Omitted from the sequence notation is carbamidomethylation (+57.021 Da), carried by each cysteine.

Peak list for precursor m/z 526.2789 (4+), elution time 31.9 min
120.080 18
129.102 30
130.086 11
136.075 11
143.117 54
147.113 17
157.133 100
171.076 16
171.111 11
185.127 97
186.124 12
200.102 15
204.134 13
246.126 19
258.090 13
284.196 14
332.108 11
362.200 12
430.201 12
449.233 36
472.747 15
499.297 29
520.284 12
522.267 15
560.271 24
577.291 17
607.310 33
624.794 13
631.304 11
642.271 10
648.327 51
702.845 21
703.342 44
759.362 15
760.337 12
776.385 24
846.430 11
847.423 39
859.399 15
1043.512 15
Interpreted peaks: 147.11 -> y(1) +K | 204.13 -> y(2) +G | 362.20 -> y(4) +GT | 449.23 -> y(5) +S | 577.29 -> y(6) +Q | 648.33 -> y(7) +A | 776.39 -> y(8) +Q | 847.42 -> y(9) +A | 185.13 -> b(2) +AI | 284.20 -> b(3) +V | 1043.51 -> b(10) | 129.10 -> y(1)-H2O | 130.09 -> y(1)-NH3 | 186.12 -> y(2)-H2O | 631.30 -> y(7)-NH3 | 759.36 -> y(8)-NH3 | 157.13 -> a(2) | 200.10 -> int AQ | 258.09 -> int PC
Best match: AIVPCTTGKDVIAQAQSGTGK
Confidence: 0.99
PTMs: only the fixed ones
Formula: C88H152N26O31S
Precursor error: +1.3 ppm
Species: Caenorhabditis elegans
Precursor neutral mass: 2101.086 Da
Order not shown by the fragments: A1-I2, P4-D10, V11-I12, G18-T19

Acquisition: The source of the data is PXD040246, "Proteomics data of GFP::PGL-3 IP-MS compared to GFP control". The sample is from Caenorhabditis elegans. Conditions of this sample: material: embryos; treatment: heat stress (26 °C); extract: GFP-Trap immunoprecipitation. Protein cleavage by trypsin. Run on Orbitrap Exploris 480, fragmented with HCD.